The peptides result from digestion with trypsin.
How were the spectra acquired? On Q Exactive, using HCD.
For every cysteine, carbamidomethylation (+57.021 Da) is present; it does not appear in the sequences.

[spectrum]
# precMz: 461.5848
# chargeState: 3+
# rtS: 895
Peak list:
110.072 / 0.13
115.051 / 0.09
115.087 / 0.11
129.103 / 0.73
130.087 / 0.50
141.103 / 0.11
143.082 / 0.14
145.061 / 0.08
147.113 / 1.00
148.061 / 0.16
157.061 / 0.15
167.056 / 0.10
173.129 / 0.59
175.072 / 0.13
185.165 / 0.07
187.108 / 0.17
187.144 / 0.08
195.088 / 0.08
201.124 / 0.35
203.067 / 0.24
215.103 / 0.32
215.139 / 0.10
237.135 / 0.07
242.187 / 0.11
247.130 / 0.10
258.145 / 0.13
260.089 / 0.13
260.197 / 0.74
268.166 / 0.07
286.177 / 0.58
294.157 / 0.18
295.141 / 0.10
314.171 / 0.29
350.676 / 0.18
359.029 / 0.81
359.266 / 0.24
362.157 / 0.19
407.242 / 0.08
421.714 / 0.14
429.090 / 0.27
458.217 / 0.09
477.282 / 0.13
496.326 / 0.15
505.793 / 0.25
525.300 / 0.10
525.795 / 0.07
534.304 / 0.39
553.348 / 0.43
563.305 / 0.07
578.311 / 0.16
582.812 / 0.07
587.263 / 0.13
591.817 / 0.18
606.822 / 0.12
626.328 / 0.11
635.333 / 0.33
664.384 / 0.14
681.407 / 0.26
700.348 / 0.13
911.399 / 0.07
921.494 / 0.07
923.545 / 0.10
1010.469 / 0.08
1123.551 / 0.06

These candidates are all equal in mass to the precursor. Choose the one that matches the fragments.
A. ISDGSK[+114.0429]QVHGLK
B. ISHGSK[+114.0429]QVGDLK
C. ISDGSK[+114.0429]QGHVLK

C, sequence ISDGSK[+114.0429]QGHVLK.

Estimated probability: 0.99
Peak annotations: 110.072 [imm H], 129.103 [y1-H2O], 130.087 [y1-NH3], 145.061 [internal GS], 147.113 [y1], 173.129 [a2], 175.072 [internal SD-CO], 195.088 [internal GH], 201.124 [b2], 203.067 [internal SD], 237.135 [internal HV], 242.187 [y2-H2O], 260.089 [internal SDG], 260.197 [y2], 294.157 [internal GHV], 359.266 [y3], 407.242 [internal GHVL], 496.326 [y4], 505.793 [y8^2+], 525.300 [y9-H2O^2+], 525.795 [y9-NH3^2+], 534.304 [y9^2+], 553.348 [y5], 582.812 [y10-H2O^2+], 591.817 [y10^2+], 626.328 [y11-H2O^2+], 635.333 [y11^2+], 664.384 [y6-NH3], 681.407 [y6], 923.545 [y7], 1123.551 [b10]